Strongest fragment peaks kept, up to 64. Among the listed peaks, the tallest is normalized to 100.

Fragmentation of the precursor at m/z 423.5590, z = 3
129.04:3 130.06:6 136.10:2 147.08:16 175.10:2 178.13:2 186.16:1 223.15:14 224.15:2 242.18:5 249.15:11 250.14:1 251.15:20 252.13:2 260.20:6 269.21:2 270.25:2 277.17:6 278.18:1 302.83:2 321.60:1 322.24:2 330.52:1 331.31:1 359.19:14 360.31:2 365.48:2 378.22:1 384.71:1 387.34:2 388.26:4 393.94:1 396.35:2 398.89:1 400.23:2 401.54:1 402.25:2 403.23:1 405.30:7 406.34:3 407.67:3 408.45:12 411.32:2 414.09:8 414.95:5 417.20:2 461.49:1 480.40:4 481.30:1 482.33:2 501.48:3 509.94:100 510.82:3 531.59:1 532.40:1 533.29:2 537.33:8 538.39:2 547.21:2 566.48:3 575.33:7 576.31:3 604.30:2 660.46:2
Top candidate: HIPGAAGQPH(cam)AR
Probability: 70%
Other contenders: none in contention
Neutral mass: 1267.655 Da
Fragment matches:
129.04 3 ?
130.06 6 ?
136.10 2 ?
147.08 16 ?
175.10 2 ?
178.13 2 ?
186.16 1 ?
223.15 14 a2
224.15 2 ?
242.18 5 ?
249.15 11 ?
250.14 1 ?
251.15 20 b2
252.13 2 ?
260.20 6 ?
269.21 2 y4++
270.25 2 ?
277.17 6 ?
278.18 1 ?
302.83 2 ?
321.60 1 ?
322.24 2 ?
330.52 1 ?
331.31 1 ?
359.19 14 ?
360.31 2 ?
365.48 2 ?
378.22 1 ?
384.71 1 ?
387.34 2 ?
388.26 4 ?
393.94 1 ?
396.35 2 ?
398.89 1 ?
400.23 2 ?
401.54 1 ?
402.25 2 ?
403.23 1 ?
405.30 7 b4
406.34 3 ?
407.67 3 ?
408.45 12 ?
411.32 2 ?
414.09 8 ?
414.95 5 ?
417.20 2 ?
461.49 1 ?
480.40 4 ?
481.30 1 ?
482.33 2 ?
501.48 3 ?
509.94 100 y10++
510.82 3 ?
531.59 1 ?
532.40 1 ?
533.29 2 ?
537.33 8 y4
538.39 2 y4 13C
547.21 2 ?
566.48 3 y11++
575.33 7 ?
576.31 3 ?
604.30 2 b7
660.46 2 ?

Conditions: Sample origin: Mycobacterium tuberculosis variant bovis BCG. Experimental condition: strain: BCG; material: membrane vesicles; extract: SDS-PAGE in-gel tryptic digest. Enzyme used for proteolysis: trypsin. Mass spectrometer: LTQ Orbitrap Velos Pro. MS2 resolution: low (0.5 m/z tolerance).